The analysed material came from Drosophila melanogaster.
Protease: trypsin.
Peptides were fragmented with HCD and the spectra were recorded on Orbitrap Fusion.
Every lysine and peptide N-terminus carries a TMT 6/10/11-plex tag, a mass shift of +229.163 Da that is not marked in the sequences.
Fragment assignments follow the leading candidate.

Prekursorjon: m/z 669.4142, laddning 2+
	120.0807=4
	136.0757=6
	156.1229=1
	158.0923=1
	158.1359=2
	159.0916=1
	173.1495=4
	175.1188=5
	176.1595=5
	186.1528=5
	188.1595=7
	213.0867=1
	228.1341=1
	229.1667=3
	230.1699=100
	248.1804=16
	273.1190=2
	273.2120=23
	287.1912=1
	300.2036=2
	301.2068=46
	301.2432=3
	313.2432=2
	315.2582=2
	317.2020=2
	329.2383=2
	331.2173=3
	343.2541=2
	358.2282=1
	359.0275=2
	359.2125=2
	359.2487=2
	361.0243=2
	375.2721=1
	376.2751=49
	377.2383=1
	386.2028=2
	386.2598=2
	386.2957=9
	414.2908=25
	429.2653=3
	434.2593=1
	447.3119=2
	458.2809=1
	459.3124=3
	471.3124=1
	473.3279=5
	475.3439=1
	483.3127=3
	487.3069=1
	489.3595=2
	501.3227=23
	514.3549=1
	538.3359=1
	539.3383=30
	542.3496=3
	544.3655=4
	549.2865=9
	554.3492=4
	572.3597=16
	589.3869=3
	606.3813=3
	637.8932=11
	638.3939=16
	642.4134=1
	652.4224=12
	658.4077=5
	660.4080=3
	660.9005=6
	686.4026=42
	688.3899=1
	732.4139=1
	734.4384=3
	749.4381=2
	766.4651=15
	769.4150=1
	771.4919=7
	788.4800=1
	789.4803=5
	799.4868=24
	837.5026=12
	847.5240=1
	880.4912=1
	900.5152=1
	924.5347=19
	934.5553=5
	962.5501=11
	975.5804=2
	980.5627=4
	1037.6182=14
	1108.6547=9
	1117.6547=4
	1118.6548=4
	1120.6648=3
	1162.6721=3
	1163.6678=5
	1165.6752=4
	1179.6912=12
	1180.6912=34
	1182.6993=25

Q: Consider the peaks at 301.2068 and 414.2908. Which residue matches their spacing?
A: Here the gap is 113.0840, a match for leucine or isoleucine (L/I) with its residue mass of 113.0841.

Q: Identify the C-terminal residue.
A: K, that is, lysine.

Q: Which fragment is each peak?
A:
y1 376.28
y2 539.34
y3 652.42
y4 766.47
y5 837.50
y6 924.53
y7 1037.62
b1 301.21
b2 414.29
b3 501.32
b4 572.36
b5 686.40
b6 799.49
b7 962.55
y1-17 359.25
y4-17 749.44
b3-18 483.31
b4-18 554.35
a1 273.21
a2 386.30
a3 473.33
a4 544.37
a5 658.41
a6 771.49
a7 934.56
p-18^2 660.41
p-17^2 660.90
int(NL) 228.13
int(SAN) 273.12
int(LSAN) 386.20
imm. Y 136.08
whole tag 230.17

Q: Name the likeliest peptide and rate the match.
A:
1) ALSANLYK: 0.99

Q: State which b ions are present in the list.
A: b1, b2, b3, b4, b5, b6 and b7.

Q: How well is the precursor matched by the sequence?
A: The calculated m/z comes out at 669.4133, for an error of +1.4 ppm.

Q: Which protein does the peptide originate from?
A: Aluminum tubes, isoform G (alt, Q960Y8), residues 41 to 48.

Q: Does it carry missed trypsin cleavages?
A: Zero missed sites.